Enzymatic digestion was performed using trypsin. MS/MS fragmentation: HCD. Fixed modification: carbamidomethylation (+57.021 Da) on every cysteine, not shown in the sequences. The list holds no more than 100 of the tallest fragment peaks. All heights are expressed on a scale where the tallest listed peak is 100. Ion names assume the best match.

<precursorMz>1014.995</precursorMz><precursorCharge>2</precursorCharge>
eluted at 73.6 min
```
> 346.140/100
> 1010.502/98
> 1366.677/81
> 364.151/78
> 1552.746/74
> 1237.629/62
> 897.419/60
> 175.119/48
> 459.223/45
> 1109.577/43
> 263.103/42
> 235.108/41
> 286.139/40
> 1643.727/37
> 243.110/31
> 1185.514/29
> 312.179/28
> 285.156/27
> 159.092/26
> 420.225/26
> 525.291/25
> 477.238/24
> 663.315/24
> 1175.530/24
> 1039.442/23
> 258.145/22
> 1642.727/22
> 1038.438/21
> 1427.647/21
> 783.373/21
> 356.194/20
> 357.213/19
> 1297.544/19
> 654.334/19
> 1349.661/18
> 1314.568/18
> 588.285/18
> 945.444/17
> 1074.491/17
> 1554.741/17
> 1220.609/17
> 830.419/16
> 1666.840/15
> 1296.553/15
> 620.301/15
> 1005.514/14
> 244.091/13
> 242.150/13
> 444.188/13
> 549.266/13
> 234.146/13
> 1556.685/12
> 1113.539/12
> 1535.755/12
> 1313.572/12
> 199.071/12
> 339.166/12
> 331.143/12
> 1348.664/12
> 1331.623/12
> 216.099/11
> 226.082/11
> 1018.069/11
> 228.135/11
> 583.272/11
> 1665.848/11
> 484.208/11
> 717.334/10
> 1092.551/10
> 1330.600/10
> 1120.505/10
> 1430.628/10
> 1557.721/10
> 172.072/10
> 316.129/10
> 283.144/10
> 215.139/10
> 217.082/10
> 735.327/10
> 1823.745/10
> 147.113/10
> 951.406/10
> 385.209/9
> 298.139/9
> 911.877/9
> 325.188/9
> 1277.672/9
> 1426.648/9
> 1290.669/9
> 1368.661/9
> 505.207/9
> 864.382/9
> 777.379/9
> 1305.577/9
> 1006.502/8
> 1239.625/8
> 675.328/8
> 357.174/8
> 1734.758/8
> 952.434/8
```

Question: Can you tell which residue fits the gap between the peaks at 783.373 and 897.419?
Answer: The gap is 114.046, which matches asparagine (N), residue mass 114.043.

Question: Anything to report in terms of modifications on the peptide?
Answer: No, none.

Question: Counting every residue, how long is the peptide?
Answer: 16 amino acid residues.

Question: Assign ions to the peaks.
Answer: y1+ +R = 175.119, y2+ +H = 312.179, y4+ +NV = 525.291, y5+ +E = 654.334, y6+ +E = 783.373, y7+ +N = 897.419, y8+ +L = 1010.502, y9+ +V = 1109.577, y10+ +Q = 1237.629, y11+ +E = 1366.677, y12+ +W = 1552.746, y13+ +L = 1665.848, b2+ +DF = 263.103, b3+ +T = 364.151, b4+ +L = 477.238, b5+ +W = 663.315, y9-NH3+ = 1092.551, y10-NH3+ = 1220.609, y11-H2O+ = 1348.664, y11-NH3+ = 1349.661, y11-NH3++ = 675.328, b3-H2O+ = 346.140, b4-H2O+ = 459.223, a2+ = 235.108, internal TL = 215.139, internal NE-CO = 216.099, internal NE-H2O = 226.082, internal QV = 228.135, internal NE = 244.091, internal WE = 316.129, internal WEQ = 444.188, Imm-W = 159.092, y13+ M+1 = 1666.840

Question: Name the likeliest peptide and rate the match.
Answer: DFTLWEQVLNEENVHR
Confidence in the match: almost certain, 99%
Alternatives: none

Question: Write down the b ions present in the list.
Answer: b2, b3, b4 and b5.

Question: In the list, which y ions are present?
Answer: y1, y2, y4, y5, y6, y7, y8, y9, y10, y11, y12 and y13.